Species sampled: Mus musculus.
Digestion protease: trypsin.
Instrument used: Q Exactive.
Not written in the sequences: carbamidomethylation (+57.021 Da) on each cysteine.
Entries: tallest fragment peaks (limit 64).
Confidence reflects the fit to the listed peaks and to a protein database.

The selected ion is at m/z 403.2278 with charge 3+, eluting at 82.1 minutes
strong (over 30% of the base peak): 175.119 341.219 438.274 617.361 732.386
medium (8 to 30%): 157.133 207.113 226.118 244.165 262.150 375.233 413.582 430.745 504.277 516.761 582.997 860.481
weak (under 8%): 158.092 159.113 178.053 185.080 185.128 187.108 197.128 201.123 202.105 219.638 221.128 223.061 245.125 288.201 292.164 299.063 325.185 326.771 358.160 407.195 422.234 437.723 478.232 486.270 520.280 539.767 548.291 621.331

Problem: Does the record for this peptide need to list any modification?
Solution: No, there is none to report.

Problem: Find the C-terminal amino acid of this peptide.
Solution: Residue: arginine (R).

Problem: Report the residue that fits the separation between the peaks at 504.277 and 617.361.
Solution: The match is leucine or isoleucine (L/I): gap 113.084, residue mass 113.084.

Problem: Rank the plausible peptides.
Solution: LAYKDLEISR [0.99]

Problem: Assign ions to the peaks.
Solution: y6 = 732.386, y1 = 175.119, y5 = 617.361, y3 = 375.233, y7 = 860.481, a2 = 157.133, y4 = 504.277, y2 = 262.150, y7^2+ = 430.745, internal IS = 201.123, internal YK = 292.164, y4-18 = 486.270, y7-17^2+ = 422.234, internal DLE = 358.160, y2-17 = 245.125, y1-17 = 158.092, b2 = 185.128

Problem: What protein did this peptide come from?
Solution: ADP-ribosylation factor GTPase-activating protein 3 (Arfgap3, Q9D8S3), residues 277 to 286.

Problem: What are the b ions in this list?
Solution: b2.